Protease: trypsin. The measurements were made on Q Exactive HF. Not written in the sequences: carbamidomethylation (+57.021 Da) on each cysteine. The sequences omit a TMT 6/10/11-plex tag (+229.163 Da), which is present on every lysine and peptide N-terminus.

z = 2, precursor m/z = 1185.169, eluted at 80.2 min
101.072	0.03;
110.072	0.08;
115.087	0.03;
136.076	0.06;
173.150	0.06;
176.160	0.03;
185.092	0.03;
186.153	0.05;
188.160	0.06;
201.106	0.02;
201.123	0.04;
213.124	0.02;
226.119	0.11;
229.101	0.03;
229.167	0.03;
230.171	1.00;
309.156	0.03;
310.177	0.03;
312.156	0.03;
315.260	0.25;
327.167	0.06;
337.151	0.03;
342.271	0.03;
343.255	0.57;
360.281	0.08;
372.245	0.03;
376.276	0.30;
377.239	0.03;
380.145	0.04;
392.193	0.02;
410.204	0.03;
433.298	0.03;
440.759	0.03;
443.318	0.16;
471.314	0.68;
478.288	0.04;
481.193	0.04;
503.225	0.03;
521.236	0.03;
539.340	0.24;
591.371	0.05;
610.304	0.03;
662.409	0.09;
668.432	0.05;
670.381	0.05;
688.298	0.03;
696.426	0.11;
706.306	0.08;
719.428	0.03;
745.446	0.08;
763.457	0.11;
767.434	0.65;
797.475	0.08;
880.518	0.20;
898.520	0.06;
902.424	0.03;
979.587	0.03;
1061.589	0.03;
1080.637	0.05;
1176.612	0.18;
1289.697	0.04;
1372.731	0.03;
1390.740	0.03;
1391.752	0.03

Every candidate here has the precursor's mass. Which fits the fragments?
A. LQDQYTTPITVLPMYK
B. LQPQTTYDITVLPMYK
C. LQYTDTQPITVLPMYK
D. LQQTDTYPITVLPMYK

Answer: B

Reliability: 99%
Peak annotations: 230.171 intact tag; 471.314 b2; 767.434 y4; 343.255 b1; 376.276 y1; 315.260 a1; 539.340 y2; 880.518 y5; 1176.612 b8; 443.318 a2; 696.426 b4; 226.119 int QP; 706.306 int PQTTYD; 797.475 b5; 136.076 imm Y; 898.520 b6; 327.167 int PQT; 668.432 a4; 670.381 y3; 1080.637 y7; 1289.697 b9; 380.145 int TYD; 201.123 int TV; 481.193 int TTYD; 979.587 y6; 309.156 int PQT-H2O; 229.101 int PM; 101.072 imm Q; 1391.752 b10 13C; 1390.740 b10; 1372.731 b10-H2O; 1061.589 b7; 201.106 int PM-CO